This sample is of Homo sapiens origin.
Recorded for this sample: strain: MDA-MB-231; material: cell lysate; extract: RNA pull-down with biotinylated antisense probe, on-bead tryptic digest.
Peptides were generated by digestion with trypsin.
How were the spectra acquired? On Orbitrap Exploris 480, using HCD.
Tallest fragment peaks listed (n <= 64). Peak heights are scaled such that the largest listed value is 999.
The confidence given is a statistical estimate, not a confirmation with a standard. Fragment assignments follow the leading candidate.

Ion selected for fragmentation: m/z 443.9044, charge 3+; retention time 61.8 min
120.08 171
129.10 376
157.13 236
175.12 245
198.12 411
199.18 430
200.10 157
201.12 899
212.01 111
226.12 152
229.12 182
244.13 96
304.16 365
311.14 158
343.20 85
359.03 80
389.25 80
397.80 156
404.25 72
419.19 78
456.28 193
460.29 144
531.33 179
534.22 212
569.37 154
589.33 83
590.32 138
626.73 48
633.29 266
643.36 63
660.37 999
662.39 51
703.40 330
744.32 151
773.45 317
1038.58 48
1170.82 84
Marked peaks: 175.12: y1 | 226.12: b2-H2O | 244.13: b2 | 304.16: y2 | 343.20: b3 | 419.19: y3 | 456.28: b4 | 534.22: y4 | 569.37: b5 | 633.29: y5 | 744.32: y6-NH3
Possible identities:
- KDVLLQVDDER (confident, 99%)
Modified residues: none; Theoretical neutral mass: 1328.6936 Da; Precursor error: -1.7 ppm; Intensity explained: 25%; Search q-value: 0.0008; Source protein: Myosin-9 (MYH9, P35579); Taxon: Homo sapiens; Precursor neutral mass: 1328.691 Da; Order taken from the database: K1-D2